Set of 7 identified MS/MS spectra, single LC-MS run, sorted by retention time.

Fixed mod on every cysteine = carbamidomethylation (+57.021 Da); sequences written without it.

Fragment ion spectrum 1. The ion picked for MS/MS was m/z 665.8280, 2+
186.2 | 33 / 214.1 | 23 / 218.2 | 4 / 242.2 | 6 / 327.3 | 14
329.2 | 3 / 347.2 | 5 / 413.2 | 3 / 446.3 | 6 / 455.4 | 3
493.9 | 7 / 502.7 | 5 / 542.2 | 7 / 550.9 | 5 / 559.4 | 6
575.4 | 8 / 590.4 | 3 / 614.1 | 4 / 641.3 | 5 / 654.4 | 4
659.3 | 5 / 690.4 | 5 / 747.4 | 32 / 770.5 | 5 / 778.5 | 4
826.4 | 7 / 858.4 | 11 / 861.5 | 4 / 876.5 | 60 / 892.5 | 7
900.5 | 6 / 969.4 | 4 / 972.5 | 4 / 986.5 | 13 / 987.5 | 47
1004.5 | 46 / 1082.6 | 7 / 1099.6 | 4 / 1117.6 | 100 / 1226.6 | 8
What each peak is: 1117.6 (y10), 876.5 (y8), 987.5 (y9-NH3), 1004.5 (y9), 186.2 (a2), 747.4 (y7), 214.1 (b2), 327.3 (b3), 986.5 (y9-H2O), 858.4 (y8-H2O), 575.4 (y5), 446.3 (y4), 559.4 (y10(2+)), 690.4 (y6), 347.2 (y3), 641.3 (b6), 218.2 (y2), 1099.6 (y10-H2O), 329.2 (y3-H2O), 455.4 (b4)
Sequences that fit:
- NVLQEGDEVEAK [99%]
Mods: none; Theoretical neutral mass: 1329.6412 Da; Intensity explained: 81%; Neutral mass: 1329.641 Da

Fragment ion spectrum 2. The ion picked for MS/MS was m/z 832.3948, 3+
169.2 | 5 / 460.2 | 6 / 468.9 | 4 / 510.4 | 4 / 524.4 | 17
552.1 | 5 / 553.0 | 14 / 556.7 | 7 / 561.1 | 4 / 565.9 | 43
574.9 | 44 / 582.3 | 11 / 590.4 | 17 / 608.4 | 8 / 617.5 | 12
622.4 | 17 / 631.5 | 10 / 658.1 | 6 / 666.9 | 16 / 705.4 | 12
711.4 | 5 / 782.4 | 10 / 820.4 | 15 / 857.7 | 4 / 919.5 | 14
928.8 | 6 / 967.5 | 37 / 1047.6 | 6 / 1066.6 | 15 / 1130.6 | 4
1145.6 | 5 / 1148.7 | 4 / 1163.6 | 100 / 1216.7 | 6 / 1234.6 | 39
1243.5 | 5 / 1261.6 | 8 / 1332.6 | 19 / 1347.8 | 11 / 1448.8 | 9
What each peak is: 1163.6 (y11), 574.9 (b10(2+)), 1234.6 (y12), 967.5 (y9), 1332.6 (b12), 622.4 (b11-H2O(2+)), 590.4 (y6), 524.4 (b9(2+)), 666.9 (b12(2+)), 1066.6 (y10), 820.4 (y8), 919.5 (b8), 705.4 (y7), 1347.8 (y13), 582.3 (y11(2+)), 782.4 (b7), 631.5 (b11(2+)), 1448.8 (y14), 1261.6 (b11), 1047.6 (b9), 460.2 (b8(2+)), 1216.7 (y12-H2O), 711.4 (b6), 1145.6 (y11-H2O), 1243.5 (b11-H2O), 1130.6 (b10-H2O), 510.4 (b14(3+)), 1148.7 (b10), 857.7 (y16(2+))
Sequences that fit:
- DGTHYHAHQTIAPVFDDAGTVSR [99%]
Mods: none; Theoretical neutral mass: 2494.1625 Da; Intensity explained: 81%; Neutral mass: 2494.163 Da

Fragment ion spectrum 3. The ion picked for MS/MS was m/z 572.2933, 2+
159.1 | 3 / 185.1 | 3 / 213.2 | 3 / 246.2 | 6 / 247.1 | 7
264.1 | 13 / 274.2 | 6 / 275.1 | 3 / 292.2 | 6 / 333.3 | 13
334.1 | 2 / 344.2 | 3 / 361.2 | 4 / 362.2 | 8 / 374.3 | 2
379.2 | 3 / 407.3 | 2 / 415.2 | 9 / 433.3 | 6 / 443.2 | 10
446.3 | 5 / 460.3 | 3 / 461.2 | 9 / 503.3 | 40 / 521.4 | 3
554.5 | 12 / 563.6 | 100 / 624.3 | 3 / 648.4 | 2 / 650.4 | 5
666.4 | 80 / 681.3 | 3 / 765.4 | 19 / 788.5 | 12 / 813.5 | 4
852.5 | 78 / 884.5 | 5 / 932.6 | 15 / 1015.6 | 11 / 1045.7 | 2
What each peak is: 563.6 (precursor-H2O(2+)), 666.4 (y6), 852.5 (y8), 503.3 (y5), 765.4 (y7), 264.1 (a2), 333.3 (y3), 1015.6 (y9), 461.2 (b4-NH3), 362.2 (b3-NH3), 292.2 (b2), 274.2 (b2-H2O), 446.3 (y4), 361.2 (b3-H2O), 681.3 (b6-NH3), 624.3 (b5-NH3), 460.3 (b4-H2O), 379.2 (b3), 374.3 (y7-H2O(2+)), 648.4 (y6-H2O)
Sequences that fit:
- QYSVYGIASR [99%]
Mods: none; Theoretical neutral mass: 1142.5720 Da; Intensity explained: 78%; Neutral mass: 1142.572 Da

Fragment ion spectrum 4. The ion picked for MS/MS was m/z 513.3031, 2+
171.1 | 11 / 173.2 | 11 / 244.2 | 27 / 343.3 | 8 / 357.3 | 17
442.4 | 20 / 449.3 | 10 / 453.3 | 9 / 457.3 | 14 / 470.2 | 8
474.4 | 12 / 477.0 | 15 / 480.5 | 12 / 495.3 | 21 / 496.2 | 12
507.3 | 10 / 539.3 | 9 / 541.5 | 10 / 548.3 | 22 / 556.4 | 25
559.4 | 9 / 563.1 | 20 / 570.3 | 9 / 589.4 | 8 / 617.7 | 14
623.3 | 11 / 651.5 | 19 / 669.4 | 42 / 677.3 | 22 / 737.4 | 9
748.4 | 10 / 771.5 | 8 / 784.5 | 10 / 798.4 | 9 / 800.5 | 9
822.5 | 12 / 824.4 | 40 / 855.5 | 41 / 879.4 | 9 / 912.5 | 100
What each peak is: 912.5 (y9), 669.4 (y6), 855.5 (y8), 244.2 (y2), 556.4 (y5), 357.3 (b4), 457.3 (y4), 171.1 (b2), 879.4 (b9), 798.4 (y7), 470.2 (b5), 343.3 (y3)
Sequences that fit:
- LGGELVNVPK [99%]
Mods: none; Theoretical neutral mass: 1024.5917 Da; Intensity explained: 45%; Neutral mass: 1024.592 Da

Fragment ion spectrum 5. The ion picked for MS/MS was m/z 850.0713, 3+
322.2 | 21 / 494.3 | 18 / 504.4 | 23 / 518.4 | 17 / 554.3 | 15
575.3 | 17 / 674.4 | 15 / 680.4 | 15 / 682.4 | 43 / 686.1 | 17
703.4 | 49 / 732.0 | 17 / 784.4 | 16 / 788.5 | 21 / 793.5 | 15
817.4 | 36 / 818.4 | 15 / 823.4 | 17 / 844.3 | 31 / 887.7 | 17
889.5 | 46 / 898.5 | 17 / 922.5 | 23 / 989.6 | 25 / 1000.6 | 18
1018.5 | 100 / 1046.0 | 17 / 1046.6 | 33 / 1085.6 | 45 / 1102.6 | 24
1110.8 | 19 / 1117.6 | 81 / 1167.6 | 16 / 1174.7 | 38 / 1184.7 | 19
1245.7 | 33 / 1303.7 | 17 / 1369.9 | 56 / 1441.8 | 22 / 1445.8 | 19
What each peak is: 1018.5 (y8), 1117.6 (y9), 703.4 (y5), 889.5 (y7), 1085.6 (b9-H2O), 1174.7 (y19(2+)), 817.4 (y20(3+)), 1245.7 (y10), 1445.8 (y12), 1303.7 (b11), 1046.0 (y17(2+)), 554.3 (b5-H2O or b14(3+)), 818.4 (y6)
Sequences that fit:
- VTEKNCEELAEKVEADWEVNR [99%]
Mods: only the fixed ones; Theoretical neutral mass: 2547.1911 Da; Intensity explained: 46%; Neutral mass: 2547.192 Da

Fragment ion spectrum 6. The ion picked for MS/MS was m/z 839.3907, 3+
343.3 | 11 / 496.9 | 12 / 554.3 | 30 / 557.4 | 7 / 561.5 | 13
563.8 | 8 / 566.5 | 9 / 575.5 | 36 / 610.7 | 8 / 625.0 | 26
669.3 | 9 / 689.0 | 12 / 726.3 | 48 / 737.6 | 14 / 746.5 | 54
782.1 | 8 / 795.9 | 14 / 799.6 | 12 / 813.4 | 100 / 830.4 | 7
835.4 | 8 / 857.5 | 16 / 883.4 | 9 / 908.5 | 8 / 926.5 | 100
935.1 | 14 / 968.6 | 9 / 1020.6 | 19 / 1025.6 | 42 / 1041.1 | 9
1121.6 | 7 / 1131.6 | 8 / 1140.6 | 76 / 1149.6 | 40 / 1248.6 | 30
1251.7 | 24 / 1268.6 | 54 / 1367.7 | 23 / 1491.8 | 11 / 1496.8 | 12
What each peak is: 813.4 (y7), 926.5 (y8), 1140.6 (y10), 1268.6 (y11), 746.5 (b12(2+)), 726.3 (y6), 1025.6 (y9), 1149.6 (b9), 575.5 (b9(2+)), 554.3 (y4), 1248.6 (b10), 625.0 (b10(2+)), 1251.7 (y11-NH3), 1367.7 (y12), 1020.6 (b8), 857.5 (b7), 737.6 (b12-H2O(2+)), 795.9 (b13(2+)), 689.0 (b11(2+)), 1496.8 (y13), 1491.8 (b12), 669.3 (y5), 908.5 (y8-H2O), 1131.6 (b9-H2O), 830.4 (y14(2+)), 1121.6 (a9)
Sequences that fit:
- HEKPTTYYEVQDVLSGDYSER [99%]
Mods: none; Theoretical neutral mass: 2515.1503 Da; Intensity explained: 86%; Neutral mass: 2515.150 Da

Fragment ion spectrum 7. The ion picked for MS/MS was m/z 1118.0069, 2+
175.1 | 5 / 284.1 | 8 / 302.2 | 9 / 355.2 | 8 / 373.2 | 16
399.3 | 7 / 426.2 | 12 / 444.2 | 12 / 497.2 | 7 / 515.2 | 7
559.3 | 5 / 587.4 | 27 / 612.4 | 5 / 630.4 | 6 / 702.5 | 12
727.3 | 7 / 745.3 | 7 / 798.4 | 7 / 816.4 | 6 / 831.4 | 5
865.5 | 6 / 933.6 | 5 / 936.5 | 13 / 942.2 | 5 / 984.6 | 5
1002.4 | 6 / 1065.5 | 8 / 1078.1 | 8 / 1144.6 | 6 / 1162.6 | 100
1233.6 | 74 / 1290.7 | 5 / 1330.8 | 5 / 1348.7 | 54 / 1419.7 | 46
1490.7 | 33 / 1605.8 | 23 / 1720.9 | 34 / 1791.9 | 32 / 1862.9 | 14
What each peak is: 1162.6 (y10), 1233.6 (y11), 1348.7 (y12), 1419.7 (y13), 1720.9 (y16), 1490.7 (y14), 1791.9 (y17), 587.4 (y5), 1605.8 (y15), 373.2 (b4), 1862.9 (y18), 936.5 (y8), 444.2 (b5), 426.2 (b5-H2O), 702.5 (y6), 302.2 (b3), 355.2 (b4-H2O), 1065.5 (y9), 284.1 (b3-H2O), 497.2 (b6-H2O), 798.4 (b9-H2O), 515.2 (b6), 745.3 (b8), 727.3 (b8-H2O), 865.5 (y7), 630.4 (b7), 816.4 (b9), 1144.6 (y10-H2O), 1002.4 (b11), 984.6 (b11-H2O), 175.1 (y1), 612.4 (b7-H2O), 1330.8 (y12-H2O)
Sequences that fit:
- ATEAAADDAADAPEAYDALLDR [99%]
Mods: none; Theoretical neutral mass: 2233.9975 Da; Intensity explained: 94%; Neutral mass: 2233.999 Da

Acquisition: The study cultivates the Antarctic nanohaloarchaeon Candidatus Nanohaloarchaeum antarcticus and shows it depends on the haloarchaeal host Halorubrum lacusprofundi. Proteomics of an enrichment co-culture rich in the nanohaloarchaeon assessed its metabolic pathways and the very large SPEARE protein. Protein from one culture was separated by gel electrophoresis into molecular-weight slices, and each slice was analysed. The sample: run type: fraction series; organism: Candidatus Nanohaloarchaeum antarcticus with Halorubrum lacusprofundi (enrichment co-culture); material: cells (whole cell protein extract); extract: SDS-PAGE gel slice, in-gel trypsin digest; fraction: gel slice 95-175 kDa. Enzymatic digestion was performed using trypsin. Instrument | Orbitrap Fusion Lumos. Fragments were measured at unit resolution, so match them within 0.5 m/z.